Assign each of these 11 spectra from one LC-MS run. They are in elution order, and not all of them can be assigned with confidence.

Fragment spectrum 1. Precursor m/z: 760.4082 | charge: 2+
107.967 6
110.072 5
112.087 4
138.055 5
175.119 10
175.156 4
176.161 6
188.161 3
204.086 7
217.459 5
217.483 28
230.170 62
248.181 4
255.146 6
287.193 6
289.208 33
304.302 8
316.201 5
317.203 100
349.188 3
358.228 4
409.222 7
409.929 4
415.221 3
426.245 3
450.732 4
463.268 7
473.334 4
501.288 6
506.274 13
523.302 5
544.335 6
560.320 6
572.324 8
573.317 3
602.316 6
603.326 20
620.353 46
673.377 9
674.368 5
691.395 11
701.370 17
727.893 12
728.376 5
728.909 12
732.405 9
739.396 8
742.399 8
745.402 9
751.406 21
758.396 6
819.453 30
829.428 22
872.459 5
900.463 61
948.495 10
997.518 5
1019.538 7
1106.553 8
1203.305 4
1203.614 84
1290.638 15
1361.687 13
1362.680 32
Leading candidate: [TMT6plex]-SPSAEGAAPPPGPR
Match probability: 0.99
Chemical formula: C63[13C]4H107N18[15N]O21; Precursor neutral mass: 1518.802 Da
Matched peaks:
175.119: y1
426.245: y4
523.302: y5
620.353: y6
691.395: y7
819.453: y9
948.495: y10
1019.538: y11
1106.553: y12
1203.614: y13
602.316: y13^2
317.203: b1
501.288: b3
572.324: b4
701.370: b5
758.396: b6
829.428: b7
900.463: b8
997.518: b9
255.146: y2-NH3
409.222: y4-NH3
506.274: y5-NH3
603.326: y6-NH3
674.368: y7-NH3
745.402: y8-NH3
289.208: a1
544.335: a4
673.377: a5
751.406: precursor-H2O^2
349.188: internal-PPPG
112.087: R-NH3 immonium
230.170: cleaved tag

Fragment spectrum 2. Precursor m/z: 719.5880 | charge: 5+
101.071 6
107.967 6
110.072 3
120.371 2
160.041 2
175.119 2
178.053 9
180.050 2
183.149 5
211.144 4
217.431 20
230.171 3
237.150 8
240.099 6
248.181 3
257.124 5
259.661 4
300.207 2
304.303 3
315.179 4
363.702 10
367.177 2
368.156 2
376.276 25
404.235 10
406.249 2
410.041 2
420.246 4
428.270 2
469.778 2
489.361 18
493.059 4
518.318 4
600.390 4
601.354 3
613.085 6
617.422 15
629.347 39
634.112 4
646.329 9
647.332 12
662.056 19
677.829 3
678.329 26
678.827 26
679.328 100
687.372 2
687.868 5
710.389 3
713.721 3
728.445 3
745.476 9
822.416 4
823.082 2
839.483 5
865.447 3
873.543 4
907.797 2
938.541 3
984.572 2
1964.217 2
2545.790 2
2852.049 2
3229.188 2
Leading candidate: [TMT6plex]-SSPQPLVATPSQHHQQQQQQQQQQQIK[TMT6plex]
Match probability: 0.90
Chemical formula: C147[13C]8H251N47[15N]2O49; Precursor neutral mass: 3592.904 Da
Matched peaks:
376.276: y1
489.361: y2
617.422: y3
745.476: y4
873.543: y5
404.235: b2
629.347: b4
839.483: b6
938.541: b7
822.416: b20^3
907.797: b22^3
600.390: y3-NH3
728.445: y4-NH3
984.572: y6-NH3
601.354: a4
101.071: Q immonium
110.072: H immonium
230.171: cleaved tag

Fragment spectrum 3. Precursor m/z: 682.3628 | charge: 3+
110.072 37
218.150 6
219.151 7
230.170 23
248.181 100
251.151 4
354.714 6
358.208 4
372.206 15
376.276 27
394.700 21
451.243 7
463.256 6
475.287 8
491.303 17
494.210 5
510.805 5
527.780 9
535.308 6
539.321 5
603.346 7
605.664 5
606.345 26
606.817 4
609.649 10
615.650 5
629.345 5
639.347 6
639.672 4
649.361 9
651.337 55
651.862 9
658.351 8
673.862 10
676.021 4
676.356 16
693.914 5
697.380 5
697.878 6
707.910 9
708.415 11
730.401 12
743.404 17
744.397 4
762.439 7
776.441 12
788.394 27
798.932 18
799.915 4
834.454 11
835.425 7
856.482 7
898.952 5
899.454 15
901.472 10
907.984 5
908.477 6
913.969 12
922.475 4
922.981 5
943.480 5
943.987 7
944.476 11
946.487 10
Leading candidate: [TMT6plex]-ETFAHLSELHC[Carbamidomethyl]DK[TMT6plex]
Match probability: 0.80
Next best: another sequence or form - 0.20
Precursor neutral mass: 2044.067 Da
Matched peaks:
376.276: y1
491.303: y2
651.337: y3
788.394: y4
394.700: y4^2
901.472: y5
451.243: y5^2
629.345: b9^2
606.817: y8-H2O^2
835.425: y12-NH3^2
676.356: precursor-H2O^3
110.072: H immonium
230.170: cleaved tag

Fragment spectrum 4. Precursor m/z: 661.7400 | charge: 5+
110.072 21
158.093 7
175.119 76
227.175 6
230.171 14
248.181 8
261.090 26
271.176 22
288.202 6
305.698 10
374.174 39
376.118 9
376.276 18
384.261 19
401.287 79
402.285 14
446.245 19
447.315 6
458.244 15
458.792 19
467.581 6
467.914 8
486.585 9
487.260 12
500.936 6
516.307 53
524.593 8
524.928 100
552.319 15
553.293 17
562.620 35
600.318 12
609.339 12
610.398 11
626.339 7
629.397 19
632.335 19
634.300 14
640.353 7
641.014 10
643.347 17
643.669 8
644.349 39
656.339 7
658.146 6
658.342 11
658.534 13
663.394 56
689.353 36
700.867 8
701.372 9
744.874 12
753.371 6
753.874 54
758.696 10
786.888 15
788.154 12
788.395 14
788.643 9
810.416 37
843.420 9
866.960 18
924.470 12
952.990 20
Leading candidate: [TMT6plex]-INK[TMT6plex]EC[Carbamidomethyl]C[Carbamidomethyl]HGDLLEC[Carbamidomethyl]ADDRAELAK[TMT6plex]
Match probability: 0.99
Chemical formula: C129[13C]12H233N36[15N]3O45S3; Precursor neutral mass: 3303.664 Da
Matched peaks:
376.276: y1
447.315: y2
458.792: y6^2
516.307: y7^2
609.339: y9^2
689.353: y10^2
753.874: y11^2
810.416: y12^2
866.960: y13^2
924.470: y14^2
952.990: y15^2
552.319: b5^2
632.335: b6^2
700.867: b7^2
467.581: b7^3
486.585: b8^3
786.888: b9^2
524.928: b9^3
562.620: b10^3
600.318: b11^3
758.696: b15^3
744.874: y11-H2O^2
658.146: precursor-H2O^5
658.342: precursor-NH3^5
227.175: internal-LL
110.072: H immonium
230.171: cleaved tag
467.914: b7^3 M+1
701.372: b7^2 M+1

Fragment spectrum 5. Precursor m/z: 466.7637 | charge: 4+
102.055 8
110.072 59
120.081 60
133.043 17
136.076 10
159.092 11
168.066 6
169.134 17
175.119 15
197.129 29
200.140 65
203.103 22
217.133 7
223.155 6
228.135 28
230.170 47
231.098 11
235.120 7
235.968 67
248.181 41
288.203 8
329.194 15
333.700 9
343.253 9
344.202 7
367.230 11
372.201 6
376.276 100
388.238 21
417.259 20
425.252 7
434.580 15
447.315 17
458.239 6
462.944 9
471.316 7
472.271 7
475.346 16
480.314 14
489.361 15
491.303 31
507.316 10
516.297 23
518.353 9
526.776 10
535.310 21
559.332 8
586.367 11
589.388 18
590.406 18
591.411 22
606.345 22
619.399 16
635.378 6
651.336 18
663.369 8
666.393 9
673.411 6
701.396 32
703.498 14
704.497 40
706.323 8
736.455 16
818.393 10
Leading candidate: [TMT6plex]-LQM[Oxidation]EAPHIIVGTPGR
Match probability: 0.90
Chemical formula: C79[13C]4H139N22[15N]O23S; Precursor neutral mass: 1863.026 Da
Matched peaks:
175.119: y1
329.194: y3
559.332: y11^2
343.253: b1
471.316: b2
526.776: b7^2
102.055: E immonium
110.072: H immonium
230.170: cleaved tag

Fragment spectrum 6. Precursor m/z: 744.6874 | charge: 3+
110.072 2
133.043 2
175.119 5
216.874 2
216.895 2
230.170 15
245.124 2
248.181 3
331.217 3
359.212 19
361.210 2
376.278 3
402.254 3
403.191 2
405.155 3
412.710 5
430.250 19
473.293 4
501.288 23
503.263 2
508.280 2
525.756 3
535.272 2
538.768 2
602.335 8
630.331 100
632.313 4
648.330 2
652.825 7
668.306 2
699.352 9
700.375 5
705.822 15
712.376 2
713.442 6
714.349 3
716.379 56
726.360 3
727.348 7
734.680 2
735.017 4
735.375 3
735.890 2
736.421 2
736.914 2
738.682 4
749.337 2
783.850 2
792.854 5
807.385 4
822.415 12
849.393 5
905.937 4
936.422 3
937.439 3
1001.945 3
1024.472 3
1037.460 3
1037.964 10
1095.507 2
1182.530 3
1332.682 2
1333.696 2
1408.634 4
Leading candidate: [TMT6plex]-MFC[Carbamidomethyl]RPESASDSSLLC[Carbamidomethyl]SR
Match probability: 0.99
Chemical formula: C88[13C]4H151N26[15N]O31S3; Precursor neutral mass: 2231.040 Da
Matched peaks:
175.119: y1
535.272: y4
735.375: y6
822.415: y7
937.439: y8
1024.472: y9
1095.507: y10
1182.530: y11
1408.634: y13
936.422: y16^2
361.210: b1
508.280: b2
668.306: b3
412.710: b4^2
525.756: b6^2
705.822: b10^2
749.337: b11^2
792.854: b12^2
849.393: b13^2
905.937: b14^2
245.124: y2-NH3
405.155: y3-NH3
807.385: b4-NH3
783.850: b12-H2O^2
738.682: precursor-H2O^3
133.043: C(cam) immonium
230.170: cleaved tag

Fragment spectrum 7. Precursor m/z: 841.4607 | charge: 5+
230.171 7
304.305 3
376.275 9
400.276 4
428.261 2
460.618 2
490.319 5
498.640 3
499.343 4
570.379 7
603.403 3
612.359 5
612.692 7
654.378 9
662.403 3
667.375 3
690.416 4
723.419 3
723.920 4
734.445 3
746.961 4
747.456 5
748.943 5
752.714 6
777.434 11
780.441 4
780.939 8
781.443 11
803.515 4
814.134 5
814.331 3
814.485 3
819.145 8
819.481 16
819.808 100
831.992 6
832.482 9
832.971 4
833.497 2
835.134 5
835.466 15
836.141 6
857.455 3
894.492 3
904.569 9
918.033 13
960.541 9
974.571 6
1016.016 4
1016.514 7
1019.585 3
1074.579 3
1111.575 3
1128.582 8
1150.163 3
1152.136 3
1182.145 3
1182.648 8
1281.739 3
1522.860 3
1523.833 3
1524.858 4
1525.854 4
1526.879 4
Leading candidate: [TMT6plex]-K[TMT6plex]PGYHAPVALLNDIPQSTEQYDPFAEHRPPK[TMT6plex]
Match probability: 0.90
Chemical formula: C184[13C]12H299N46[15N]3O53; Precursor neutral mass: 4202.267 Da
Matched peaks:
376.275: y1
570.379: y3
654.378: y9^2
857.455: y12^2
1016.016: y15^2
1128.582: y17^2
752.714: y17^3
904.569: b4
690.416: b9^2
460.618: b9^3
746.961: b10^2
918.033: b13^2
612.359: b13^3
974.571: b14^2
230.171: cleaved tag
612.692: b13^3 M+1
747.456: b10^2 M+1
1016.514: y15^2 M+1
Likely interfering peptide: [TMT6plex]-MQLK[TMT6plex]PM[Oxidation]EINPEMLNK[TMT6plex], charge 3, m/z 840.47; its peaks: y2 490.319, y3 603.403, y4 734.445, y6 960.541, y7 1074.579

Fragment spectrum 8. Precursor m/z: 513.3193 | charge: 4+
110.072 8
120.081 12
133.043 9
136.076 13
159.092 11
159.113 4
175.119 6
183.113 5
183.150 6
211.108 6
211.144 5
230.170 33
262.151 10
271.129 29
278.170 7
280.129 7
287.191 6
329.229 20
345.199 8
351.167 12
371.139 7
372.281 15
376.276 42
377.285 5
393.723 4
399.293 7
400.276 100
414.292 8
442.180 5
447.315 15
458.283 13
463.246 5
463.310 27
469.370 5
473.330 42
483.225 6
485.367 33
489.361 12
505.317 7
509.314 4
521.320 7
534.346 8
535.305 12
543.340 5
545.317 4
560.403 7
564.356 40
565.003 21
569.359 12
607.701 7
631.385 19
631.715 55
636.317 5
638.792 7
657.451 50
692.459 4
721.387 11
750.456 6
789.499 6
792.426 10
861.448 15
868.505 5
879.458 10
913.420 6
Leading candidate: [TMT6plex]-LDK[TMT6plex]FNEVVSALK[TMT6plex]
Match probability: 0.90
Chemical formula: C86[13C]12H163N18[15N]3O25; Precursor neutral mass: 2049.248 Da
Matched peaks:
376.276: y1
489.361: y2
560.403: y3
458.283: b2
120.081: F immonium
230.170: cleaved tag

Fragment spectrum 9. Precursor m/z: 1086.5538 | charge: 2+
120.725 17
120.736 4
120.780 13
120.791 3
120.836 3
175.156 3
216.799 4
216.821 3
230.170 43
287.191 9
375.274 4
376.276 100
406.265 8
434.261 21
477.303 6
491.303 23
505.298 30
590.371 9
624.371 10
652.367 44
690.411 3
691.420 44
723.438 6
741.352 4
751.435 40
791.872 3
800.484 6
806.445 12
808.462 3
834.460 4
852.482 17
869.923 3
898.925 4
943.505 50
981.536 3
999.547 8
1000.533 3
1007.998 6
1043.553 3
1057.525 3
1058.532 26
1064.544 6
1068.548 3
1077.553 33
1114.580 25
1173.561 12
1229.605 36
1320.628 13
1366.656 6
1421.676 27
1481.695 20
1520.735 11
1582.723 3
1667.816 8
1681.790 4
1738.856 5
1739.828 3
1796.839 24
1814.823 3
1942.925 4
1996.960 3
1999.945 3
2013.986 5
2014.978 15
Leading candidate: [TMT6plex]-GFAFVTFDDHDTVDK[TMT6plex]
Match probability: 0.99
Chemical formula: C94[13C]8H148N20[15N]2O30; Precursor neutral mass: 2171.093 Da
Matched peaks:
376.276: y1
491.303: y2
590.371: y3
691.420: y4
806.445: y5
943.505: y6
1058.532: y7
1173.561: y8
1320.628: y9
1421.676: y10
1520.735: y11
1667.816: y12
1738.856: y13
869.923: y13^2
287.191: b1
434.261: b2
505.298: b3
652.367: b4
751.435: b5
852.482: b6
999.547: b7
1114.580: b8
1229.605: b9
1366.656: b10
1481.695: b11
741.352: b11^2
1582.723: b12
791.872: b12^2
1681.790: b13
1796.839: b14
898.925: b14^2
981.536: b7-H2O
406.265: a2
477.303: a3
624.371: a4
723.438: a5
1077.553: precursor-H2O^2
230.170: cleaved tag

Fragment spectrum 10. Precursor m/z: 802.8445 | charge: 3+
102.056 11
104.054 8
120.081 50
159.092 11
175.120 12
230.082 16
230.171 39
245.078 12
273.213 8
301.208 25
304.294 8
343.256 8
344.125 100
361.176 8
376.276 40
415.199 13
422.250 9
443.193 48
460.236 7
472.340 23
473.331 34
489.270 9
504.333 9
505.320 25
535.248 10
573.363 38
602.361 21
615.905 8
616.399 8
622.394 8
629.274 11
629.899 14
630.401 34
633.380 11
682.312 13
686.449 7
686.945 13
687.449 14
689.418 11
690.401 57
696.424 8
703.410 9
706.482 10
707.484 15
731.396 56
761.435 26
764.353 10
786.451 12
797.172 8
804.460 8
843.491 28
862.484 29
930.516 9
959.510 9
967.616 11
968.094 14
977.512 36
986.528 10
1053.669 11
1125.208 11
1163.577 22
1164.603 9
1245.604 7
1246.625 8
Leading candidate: [TMT6plex]-APLQGILQLGQDLK[TMT6plex]PK[TMT6plex]
Match probability: 0.90
Chemical formula: C102[13C]12H195N24[15N]3O28; Precursor neutral mass: 2405.512 Da
Matched peaks:
376.276: y1
473.331: y2
472.340: y4^2
622.394: y7^2
301.208: b1
696.424: b5
273.213: a1
797.172: precursor-NH3^3
230.171: cleaved tag

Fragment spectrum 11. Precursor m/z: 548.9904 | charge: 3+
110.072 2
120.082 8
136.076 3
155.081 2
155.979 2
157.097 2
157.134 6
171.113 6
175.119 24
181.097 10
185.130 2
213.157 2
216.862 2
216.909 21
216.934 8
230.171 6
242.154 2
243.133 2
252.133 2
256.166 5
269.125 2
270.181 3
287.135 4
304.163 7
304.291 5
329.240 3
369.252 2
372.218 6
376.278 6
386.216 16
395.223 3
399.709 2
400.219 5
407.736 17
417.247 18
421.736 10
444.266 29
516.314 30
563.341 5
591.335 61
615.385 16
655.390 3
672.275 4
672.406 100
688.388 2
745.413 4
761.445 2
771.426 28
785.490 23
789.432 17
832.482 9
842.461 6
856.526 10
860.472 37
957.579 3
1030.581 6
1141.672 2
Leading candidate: [TMT6plex]-VDFPTAIGVVLER
Match probability: 0.99
Chemical formula: C73[13C]4H126N17[15N]O21; Precursor neutral mass: 1643.949 Da
Matched peaks:
175.119: y1
304.163: y2
417.247: y3
516.314: y4
615.385: y5
672.406: y6
785.490: y7
856.526: y8
957.579: y9
329.240: b1
444.266: b2
591.335: b3
688.388: b4
789.432: b5
860.472: b6
1030.581: b8
287.135: y2-NH3
400.219: y3-NH3
771.426: b5-H2O
842.461: b6-H2O
563.341: a3
761.445: a5
832.482: a6
157.097: internal-GV
157.134: internal-AI-CO
171.113: internal-IG
185.130: internal-AI
243.133: internal-LE
256.166: internal-GVV
270.181: internal-IGV
369.252: internal-IGVV
120.082: F immonium
230.171: cleaved tag

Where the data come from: Source species: Rattus norvegicus. Conditions of this sample: material: adenohypophysis; multiplexed conditions: negative control and GnRH (gonadorelin) treated. Enzyme: trypsin. The instrument in this experiment was Q Exactive HF; ions were fragmented by HCD.